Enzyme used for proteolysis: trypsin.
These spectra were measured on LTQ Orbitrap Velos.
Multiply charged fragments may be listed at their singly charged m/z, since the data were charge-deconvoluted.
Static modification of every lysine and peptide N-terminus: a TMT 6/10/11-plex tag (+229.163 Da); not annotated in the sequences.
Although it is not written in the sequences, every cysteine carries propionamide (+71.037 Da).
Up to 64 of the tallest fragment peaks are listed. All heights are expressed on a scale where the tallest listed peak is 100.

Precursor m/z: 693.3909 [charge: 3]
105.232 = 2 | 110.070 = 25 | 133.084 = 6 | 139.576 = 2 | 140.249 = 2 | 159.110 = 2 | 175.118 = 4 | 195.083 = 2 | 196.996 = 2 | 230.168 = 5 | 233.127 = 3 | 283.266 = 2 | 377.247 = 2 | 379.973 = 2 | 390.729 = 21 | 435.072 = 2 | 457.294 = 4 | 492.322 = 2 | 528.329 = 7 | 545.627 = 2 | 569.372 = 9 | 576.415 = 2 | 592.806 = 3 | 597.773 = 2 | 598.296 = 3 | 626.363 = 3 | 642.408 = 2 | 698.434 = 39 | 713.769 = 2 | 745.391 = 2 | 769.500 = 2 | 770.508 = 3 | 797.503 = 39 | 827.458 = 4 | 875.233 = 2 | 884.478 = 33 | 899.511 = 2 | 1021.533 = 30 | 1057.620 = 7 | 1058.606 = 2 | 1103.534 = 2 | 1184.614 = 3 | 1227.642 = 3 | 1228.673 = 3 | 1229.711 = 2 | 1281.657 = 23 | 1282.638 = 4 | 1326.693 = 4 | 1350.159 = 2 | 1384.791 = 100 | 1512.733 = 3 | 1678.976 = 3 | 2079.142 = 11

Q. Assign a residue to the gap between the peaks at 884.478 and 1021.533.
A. gap=137.055; residue=histidine (H); residue mass=137.059

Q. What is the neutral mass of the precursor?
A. Neutral mass: 2077.151 Da; formula: (m/z − 1.00728) × 3.

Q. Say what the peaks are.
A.
mz,ion
175.118,y1 +R
569.372,y5
827.458,y7 +EE
884.478,y8 +G
1021.533,y9 +H
1184.614,y10 +Y
592.806,y10++
1281.657,y11 +P
457.294,b2 +NL
528.329,b3 +A
698.434,b5 +LG
797.503,b6 +V
1057.620,b8 +PY
110.070,imm H
230.168,cleaved tag

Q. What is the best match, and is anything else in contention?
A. NLALGVPYHGEEPLALR
Probability: 0.99
Runners-up: n/a

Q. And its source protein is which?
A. Spectrin beta chain (Sptb, Q3UGX2), residues 2224 to 2240.